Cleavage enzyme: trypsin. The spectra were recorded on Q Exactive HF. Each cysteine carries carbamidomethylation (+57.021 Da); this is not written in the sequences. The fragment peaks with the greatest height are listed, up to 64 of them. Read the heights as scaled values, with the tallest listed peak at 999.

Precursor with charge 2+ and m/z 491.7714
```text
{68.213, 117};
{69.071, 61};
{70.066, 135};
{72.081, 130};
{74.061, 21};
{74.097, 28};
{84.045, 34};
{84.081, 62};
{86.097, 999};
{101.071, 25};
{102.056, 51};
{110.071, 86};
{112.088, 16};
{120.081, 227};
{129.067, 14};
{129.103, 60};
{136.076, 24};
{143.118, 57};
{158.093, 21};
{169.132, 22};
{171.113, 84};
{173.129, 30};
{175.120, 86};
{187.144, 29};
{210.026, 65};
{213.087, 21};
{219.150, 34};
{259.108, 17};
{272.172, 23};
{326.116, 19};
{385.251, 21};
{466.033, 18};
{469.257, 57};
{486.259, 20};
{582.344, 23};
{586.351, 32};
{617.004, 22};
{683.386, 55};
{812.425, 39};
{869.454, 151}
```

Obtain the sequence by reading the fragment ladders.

Precursor record: m/z 491.7714 | charge 2+ | neutral mass 981.528 Da.

We read the y series from the C-terminus, starting from water plus a proton (19.018):
y1 175.120: +156.102 = R
y3 469.257: +294.137 = perhaps F + F
y4 582.344: +113.087 = L/I
y5 683.386: +101.042 = T
y6 812.425: +129.039 = E
y7 869.454: +57.029 = G
From the last y ion to the intact peptide (MH+): 113.08 = L/I

These steps get as far as LGETL<gap 294.137>R, leaving the gaps open. Read L as L or I.

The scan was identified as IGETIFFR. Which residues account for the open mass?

294.137: FF, 294.137 by calculation
Total: 981.528 Da calculated, 981.528 Da from the precursor.

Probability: 99%
Peak assignments:
74.061 → Imm-T
84.045 → Imm-E-18
86.097 → Imm-L/I
102.056 → Imm-E
112.088 → Imm-R-17
120.081 → Imm-F
143.118 → a2
158.093 → y1-17
171.113 → b2
175.120 → y1
469.257 → y3
582.344 → y4
683.386 → y5
812.425 → y6
869.454 → y7